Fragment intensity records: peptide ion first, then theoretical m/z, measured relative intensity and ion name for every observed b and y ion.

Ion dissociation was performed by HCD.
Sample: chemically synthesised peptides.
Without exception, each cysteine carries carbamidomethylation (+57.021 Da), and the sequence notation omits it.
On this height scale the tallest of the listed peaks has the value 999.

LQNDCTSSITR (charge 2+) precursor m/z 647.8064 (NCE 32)
(175.119,80) "y1";(242.150,280) "b2";(276.167,80) "y2";(356.193,20) "b3";(389.251,50) "y3";
(471.220,30) "b4";(476.283,80) "y4";(563.315,170) "y5";(591.264,20) "y10(2+)";(664.362,160) "y6";
(824.393,260) "y7";(939.420,200) "y8";(1053.463,999) "y9";(1181.521,30) "y10"

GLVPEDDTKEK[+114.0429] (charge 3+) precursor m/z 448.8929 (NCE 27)
(171.113,190) "b2";(261.156,40) "y1";(270.181,80) "b3";(390.198,30) "y2";(518.293,20) "y3";
(538.249,999) "y8(2+)";(587.783,80) "y9(2+)";(619.341,80) "y4";(734.368,40) "y5";(849.395,170) "y6";
(978.437,110) "y7"

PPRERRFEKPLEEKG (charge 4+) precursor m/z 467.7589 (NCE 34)
(195.113,60) "b2";(204.134,180) "y2";(264.824,30) "b6(3+)";(333.177,60) "y3";(336.682,100) "y6(2+)";
(356.861,70) "b8(3+)";(399.560,160) "b9(3+)";(431.911,60) "b10(3+)";(463.593,70) "y11(3+)";(469.605,320) "b11(3+)";
(470.267,90) "b7(2+)";(480.257,100) "b4";(506.607,50) "y12(3+)";(512.620,699) "b12(3+)";(534.789,160) "b8(2+)";
(555.634,999) "b13(3+)";(575.304,90) "y5";(598.836,90) "b9(2+)";(768.426,50) "b12(2+)"

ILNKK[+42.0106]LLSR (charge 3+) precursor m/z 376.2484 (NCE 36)
(175.119,320) "y1";(227.175,80) "b2";(262.151,300) "y2";(329.716,10) "y5(2+)";(375.235,450) "y3";
(393.763,220) "y6(2+)";(450.785,80) "y7(2+)";(469.313,10) "b4";(488.319,999) "y4";(507.327,10) "y8(2+)";
(639.419,30) "b5";(658.425,809) "y5";(786.520,220) "y6";(900.562,70) "y7"

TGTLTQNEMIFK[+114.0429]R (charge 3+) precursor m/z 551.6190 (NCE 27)
(159.076,130) "b2";(175.119,100) "y1";(260.124,150) "b3";(282.666,40) "y3(2+)";(339.208,100) "y4(2+)";
(373.208,50) "b4";(404.729,20) "y5(2+)";(417.257,160) "y2";(474.256,20) "b5";(526.271,50) "y7(2+)";
(564.325,999) "y3";(590.301,50) "y8(2+)";(602.314,30) "b6";(640.824,170) "y9(2+)";(677.409,779) "y4";
(697.366,80) "y10(2+)";(716.357,60) "b7";(747.890,80) "y11(2+)";(776.401,50) "y12(2+)";(808.450,500) "y5";
(845.400,140) "b8";(937.492,90) "y6";(976.440,50) "b9";(1051.535,160) "y7";(1179.594,40) "y8"

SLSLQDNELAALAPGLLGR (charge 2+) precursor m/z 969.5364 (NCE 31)
(175.119,40) "y1";(201.123,160) "b2";(232.140,100) "y2";(288.155,150) "b3";(345.224,90) "y3";
(401.239,20) "b4";(458.309,20) "y4";(515.330,40) "y5";(529.298,20) "b5";(612.383,999) "y6";
(644.325,20) "b6";(683.420,589) "y7";(796.504,290) "y8";(867.541,450) "y9";(887.411,50) "b8";
(938.578,539) "y10";(1000.495,10) "b9";(1051.662,330) "y11";(1071.532,10) "b10";(1142.569,20) "b11";
(1180.705,110) "y12";(1294.748,150) "y13";(1409.775,220) "y14";(1537.833,90) "y15"

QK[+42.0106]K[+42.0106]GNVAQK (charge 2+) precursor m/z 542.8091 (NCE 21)
(147.113,360) "y1";(275.171,290) "y2";(299.171,370) "b2";(346.208,529) "y3";(393.727,130) "y7(2+)";
(445.277,160) "y4";(469.277,180) "b3";(478.780,50) "y8(2+)";(526.298,140) "b4";(559.320,90) "y5";
(616.341,999) "y6";(739.410,90) "b6";(786.447,769) "y7";(810.447,50) "b7";(938.505,60) "b8"

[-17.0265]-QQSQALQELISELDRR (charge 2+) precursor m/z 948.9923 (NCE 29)
(175.119,190) "y1";(240.098,50) "b2";(327.130,30) "b3";(331.220,999) "y2";(446.247,20) "y3";
(455.188,200) "b4";(501.291,60) "y8(2+)";(526.226,519) "b5";(559.331,70) "y4";(565.812,20) "y9(2+)";
(629.841,50) "y10(2+)";(639.310,250) "b6";(686.383,50) "y11(2+)";(688.374,10) "y5";(721.902,80) "y12(2+)";
(767.368,60) "b7";(775.406,40) "y6";(785.931,40) "y13(2+)";(829.447,60) "y14(2+)";(888.490,30) "y7";
(896.411,290) "b8";(1001.574,60) "y8";(1009.495,150) "b9";(1122.579,80) "b10";(1130.616,20) "y9";
(1258.675,20) "y10"

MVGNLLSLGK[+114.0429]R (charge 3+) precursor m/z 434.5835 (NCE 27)
(175.119,60) "y1";(231.116,90) "b2";(237.643,10) "y3(2+)";(294.185,50) "y4(2+)";(337.701,50) "y5(2+)";
(394.243,20) "y6(2+)";(402.181,110) "b4";(417.257,40) "y2";(450.785,20) "y7(2+)";(474.278,539) "y3";
(507.806,20) "y8(2+)";(515.265,250) "b5";(536.317,60) "y9(2+)";(585.851,40) "y10(2+)";(587.362,260) "y4";
(628.349,20) "b6";(674.394,999) "y5";(787.478,150) "y6";(900.562,20) "y7"

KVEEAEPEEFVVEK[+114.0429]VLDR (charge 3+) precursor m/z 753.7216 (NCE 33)
(175.119,290) "y1";(228.171,40) "b2";(290.146,200) "y2";(357.213,40) "b3";(372.722,30) "y5(2+)";
(403.230,230) "y3";(437.243,40) "y6(2+)";(486.256,50) "b4";(486.777,120) "y7(2+)";(502.298,300) "y4";
(521.240,80) "b9(2+)";(536.311,20) "y8(2+)";(557.293,90) "b5";(594.775,50) "b10(2+)";(609.846,20) "y9(2+)";
(644.309,20) "b11(2+)";(686.336,529) "b6";(744.436,380) "y5";(783.388,40) "b7";(787.415,70) "y12(2+)";
(873.479,699) "y6";(912.431,180) "b8";(972.547,999) "y7";(1041.474,539) "b9";(1071.616,280) "y8";
(1188.542,330) "b10";(1218.684,110) "y9";(1287.610,140) "b11";(1347.727,70) "y10";(1386.679,30) "b12";
(1573.822,30) "y12"

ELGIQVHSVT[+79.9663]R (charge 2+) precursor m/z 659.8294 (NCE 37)
(175.119,539) "y1";(243.134,440) "b2";(300.155,979) "b3";(340.150,90) "y5(2+)";(413.239,999) "b4";
(640.366,110) "b6";(679.292,110) "y5";(777.425,110) "b7"

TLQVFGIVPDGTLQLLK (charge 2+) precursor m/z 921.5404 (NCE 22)
(147.113,30) "y1";(215.139,40) "b2";(260.197,30) "y2";(343.198,260) "b3";(373.281,30) "y3";
(442.266,270) "b4";(501.340,20) "y4";(589.334,190) "b5";(646.356,110) "b6";(700.911,10) "y13(2+)";
(750.445,10) "y14(2+)";(759.440,330) "b7";(772.493,40) "y7";(814.475,110) "y15(2+)";(858.508,380) "b8";
(887.520,10) "y8";(984.572,999) "y9";(1083.641,470) "y10";(1196.725,100) "y11";(1253.746,330) "y12";
(1400.815,250) "y13";(1499.883,70) "y14"

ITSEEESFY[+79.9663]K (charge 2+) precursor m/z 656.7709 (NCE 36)
(147.113,220) "y1";(215.139,280) "b2";(390.142,999) "y2";(537.211,420) "y3";(624.243,679) "y4";
(753.286,210) "y5";(882.328,250) "y6";(1011.371,100) "y7";(1098.403,629) "y8";(1199.450,270) "y9"

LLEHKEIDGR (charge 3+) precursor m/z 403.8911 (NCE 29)
(175.119,110) "y1";(227.175,90) "b2";(232.140,599) "y2";(347.167,200) "y3";(359.198,110) "y6(2+)";
(375.711,10) "b6(2+)";(427.728,999) "y7(2+)";(460.251,300) "y4";(492.249,320) "y8(2+)";(518.277,40) "b9(2+)";
(548.791,839) "y9(2+)";(589.294,639) "y5";(621.372,20) "b5";(717.389,619) "y6";(750.414,40) "b6";
(854.448,80) "y7"